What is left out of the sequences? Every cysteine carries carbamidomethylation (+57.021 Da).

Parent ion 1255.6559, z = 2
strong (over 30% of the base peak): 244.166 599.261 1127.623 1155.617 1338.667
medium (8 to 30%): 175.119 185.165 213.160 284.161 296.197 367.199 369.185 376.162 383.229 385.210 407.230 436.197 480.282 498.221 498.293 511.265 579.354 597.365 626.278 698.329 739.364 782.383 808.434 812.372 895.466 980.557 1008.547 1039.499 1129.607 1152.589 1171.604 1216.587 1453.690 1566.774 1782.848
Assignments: 175.119 [y1], 436.197 [y3], 599.261 [y4], 698.329 [y5], 812.372 [y6], 1039.499 [y8], 1152.589 [y9], 1338.667 [y10], 1453.690 [y11], 1566.774 [y12], 1782.848 [y14], 213.160 [b2], 383.229 [b4-H2O], 597.365 [b6-H2O], 185.165 [a2]
Candidate peptides:
  VISTLTISEIDWLNLNVYTCR (0.98)
Modified residues: only the fixed ones
Molecular formula: C112H180N28O35S
Explained intensity: 34%
Backbone bonds with an ion: 12 of 20

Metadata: Enzyme: trypsin. The mass spectrometer used was Q Exactive, with HCD as the fragmentation method.